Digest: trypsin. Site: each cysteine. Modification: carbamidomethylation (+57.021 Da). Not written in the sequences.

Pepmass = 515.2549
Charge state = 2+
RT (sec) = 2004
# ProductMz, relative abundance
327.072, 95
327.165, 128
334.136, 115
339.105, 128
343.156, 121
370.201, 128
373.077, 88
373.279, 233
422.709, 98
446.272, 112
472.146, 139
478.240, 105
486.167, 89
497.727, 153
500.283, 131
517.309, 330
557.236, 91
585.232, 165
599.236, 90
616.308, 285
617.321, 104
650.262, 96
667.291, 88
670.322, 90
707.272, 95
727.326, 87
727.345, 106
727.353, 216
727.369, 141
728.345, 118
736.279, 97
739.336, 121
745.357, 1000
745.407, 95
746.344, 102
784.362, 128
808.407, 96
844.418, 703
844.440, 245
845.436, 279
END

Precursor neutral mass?
The neutral mass is 1028.495 Da, from (m/z − 1.00728) × 2.

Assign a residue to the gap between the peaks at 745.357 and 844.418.
The difference is 99.061, which corresponds to valine (V), residue mass 99.068.

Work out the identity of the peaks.
y3 +LLK	373.279
y4 +Y[+79.9663]	616.308
y5 +E	745.357
y6 +V	844.418
y6^2+	422.709
y5-H2O	727.345
internal-VEY[+79.9663]	472.146
internal-VEY[+79.9663]L	585.232

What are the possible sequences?
GQVEY[+79.9663]LLK
How sure: 99%
Runners-up: none

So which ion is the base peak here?
m/z 745.357 is y5: the last 5 residues (EYLLK), charge 1+.

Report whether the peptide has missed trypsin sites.
Missed cleavages: none.

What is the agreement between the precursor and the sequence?
Calculated m/z 515.2545 implies an error of +0.9 ppm.